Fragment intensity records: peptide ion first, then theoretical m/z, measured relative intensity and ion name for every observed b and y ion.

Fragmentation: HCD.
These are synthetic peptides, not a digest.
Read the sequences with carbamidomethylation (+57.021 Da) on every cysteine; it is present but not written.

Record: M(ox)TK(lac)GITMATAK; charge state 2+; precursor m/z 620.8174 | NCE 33
147.113/22 = y1+ | 218.150/16 = y2+ | 249.090/9 = b2+ | 319.198/22 = y3+ | 368.207/1 = y7++ | 390.235/17 = y4+ | 449.206/16 = b3+ | 496.776/8 = y9++ |
506.228/6 = b4+ | 521.275/16 = y5+ | 547.300/3 = y10++ | 619.312/2 = b5+ | 622.323/54 = y6+ | 720.360/2 = b6+ | 735.407/18 = y7+ | 792.428/100 = y8+ |
851.400/2 = b7+ | 922.437/6 = b8+ | 992.544/46 = y9+ | 1093.592/13 = y10+

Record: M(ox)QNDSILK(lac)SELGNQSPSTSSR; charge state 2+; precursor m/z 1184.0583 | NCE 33
175.119/11 = y1+ | 262.151/8 = y2+ | 276.101/18 = b2+ | 349.183/15 = y3+ | 390.144/10 = b3+ | 450.231/5 = y4+ | 505.171/20 = b4+ | 537.263/4 = y5+ |
592.203/15 = b5+ | 634.315/59 = y6+ | 705.287/8 = b6+ | 721.348/40 = y7+ | 818.371/6 = b7+ | 849.406/13 = y8+ | 963.449/16 = y9+ | 1020.470/63 = y10+ |
1133.555/37 = y11+ | 1262.597/29 = y12+ | 1349.629/100 = y13+ | 1549.745/58 = y14+ | 1662.829/46 = y15+ | 1775.913/9 = y16+ | 1862.945/7 = y17+ | 1977.972/5 = y18+

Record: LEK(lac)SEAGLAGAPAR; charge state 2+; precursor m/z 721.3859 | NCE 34
175.119/100 = y1+ | 243.134/17 = b2+ | 343.209/24 = y3+ | 443.250/25 = b3+ | 471.267/32 = y5+ | 542.305/37 = y6+ | 712.410/47 = y8+ | 783.447/49 = y9+ |
912.490/31 = y10+ | 999.522/67 = y11+ | 1199.638/30 = y12+

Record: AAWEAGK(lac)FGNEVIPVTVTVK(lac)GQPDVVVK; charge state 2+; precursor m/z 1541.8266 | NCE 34
329.161/16 = b3+ | 345.250/27 = y3+ | 444.318/19 = y4+ | 458.203/26 = b4+ | 656.398/100 = y6+ | 786.378/50 = b7+ | 841.478/56 = y8+ | 933.446/26 = b8+ |
1041.594/36 = y9+ | 1233.553/17 = b11+ | 1241.710/34 = y11+ | 1637.947/98 = y15+

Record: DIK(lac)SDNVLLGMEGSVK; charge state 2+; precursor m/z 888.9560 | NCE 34
147.113/15 = y1+ | 229.118/19 = b2+ | 246.181/9 = y2+ | 333.213/12 = y3+ | 390.235/34 = y4+ | 429.234/50 = b3+ | 516.266/5 = b4+ | 519.277/31 = y5+ |
631.293/3 = b5+ | 650.318/16 = y6+ | 694.342/3 = b12++ | 707.339/100 = y7+ | 745.336/4 = b6+ | 820.423/70 = y8+ | 844.405/13 = b7+ | 933.507/90 = y9+ |
957.489/3 = b8+ | 1032.576/21 = y10+ | 1146.619/19 = y11+ | 1261.646/30 = y12+ | 1348.678/74 = y13+ | 1548.794/12 = y14+

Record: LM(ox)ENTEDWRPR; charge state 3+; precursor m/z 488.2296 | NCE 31
175.119/3 = y1+ | 261.127/1 = b2+ | 272.172/100 = y2+ | 307.680/5 = y4++ | 365.193/1 = y5++ | 390.169/1 = b3+ | 428.273/1 = y3+ | 429.714/1 = y6++ |
480.238/1 = y7++ | 537.260/1 = y8++ | 596.259/1 = b9++ | 601.781/3 = y9++ | 614.352/1 = y4+ | 675.299/1 = y10++ | 734.303/1 = b6+ | 849.329/1 = b7+ |
858.422/1 = y6+ | 959.469/1 = y7+ | 1349.590/1 = y10+

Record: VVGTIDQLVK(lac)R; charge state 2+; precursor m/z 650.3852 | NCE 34
175.119/31 = y1+ | 199.144/26 = b2+ | 256.166/6 = b3+ | 357.213/5 = b4+ | 375.235/12 = y2+ | 472.282/3 = y7++ | 474.303/15 = y3+ | 587.388/13 = y4+ |
715.446/29 = y5+ | 830.473/59 = y6+ | 925.535/1 = b9+ | 943.557/29 = y7+ | 1044.605/9 = y8+ | 1101.626/100 = y9+ | 1200.695/6 = y10+

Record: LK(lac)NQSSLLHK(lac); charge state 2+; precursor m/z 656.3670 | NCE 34
110.071/100 = imm(H) | 219.134/5 = y1+ | 314.207/5 = b2+ | 356.193/90 = y2+ | 422.232/4 = b7++ | 428.250/32 = b3+ | 469.277/18 = y3+ | 556.309/30 = b4+ |
643.341/11 = b5+ | 756.425/27 = y6+ | 843.457/23 = b7+ | 956.541/39 = b8+

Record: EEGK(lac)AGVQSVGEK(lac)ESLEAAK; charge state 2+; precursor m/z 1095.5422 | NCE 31
147.113/12 = y1+ | 218.150/22 = y2+ | 259.092/3 = b2+ | 289.187/39 = y3+ | 316.114/12 = b3+ | 418.230/27 = y4+ | 516.230/57 = b4+ | 529.262/5 = b10++ |
531.314/11 = y5+ | 587.267/17 = b5+ | 618.346/48 = y6+ | 644.289/20 = b6+ | 724.367/23 = y13++ | 743.357/28 = b7+ | 747.388/15 = y7+ | 830.389/18 = b15++ |
837.931/3 = y16++ | 871.416/7 = b8+ | 937.989/7 = y17++ | 947.504/13 = y8+ | 966.500/24 = y18++ | 1057.516/8 = b10+ | 1133.568/100 = y10+ | 1232.637/24 = y11+ |
1319.669/89 = y12+ | 1447.728/64 = y13+ | 1674.854/22 = y16+

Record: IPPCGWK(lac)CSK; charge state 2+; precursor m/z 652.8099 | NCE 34
147.113/100 = y1+ | 211.144/41 = b2+ | 234.145/28 = y2+ | 594.292/68 = y4+ | 837.392/8 = y6+

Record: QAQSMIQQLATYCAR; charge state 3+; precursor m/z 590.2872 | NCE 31
175.119/28 = y1+ | 200.103/25 = b2+ | 246.156/5 = y2+ | 285.129/2 = y4++ | 328.162/12 = b3+ | 335.652/1 = y5++ | 406.187/22 = y3+ | 415.194/13 = b4+ |
427.713/6 = y7++ | 546.234/22 = b5+ | 569.250/47 = y4+ | 659.318/18 = b6+ | 670.298/59 = y5+ | 741.335/100 = y6+ | 787.377/8 = b7+ | 854.419/34 = y7+ |
915.435/11 = b8+ | 982.477/17 = y8+ | 1110.536/1 = y9+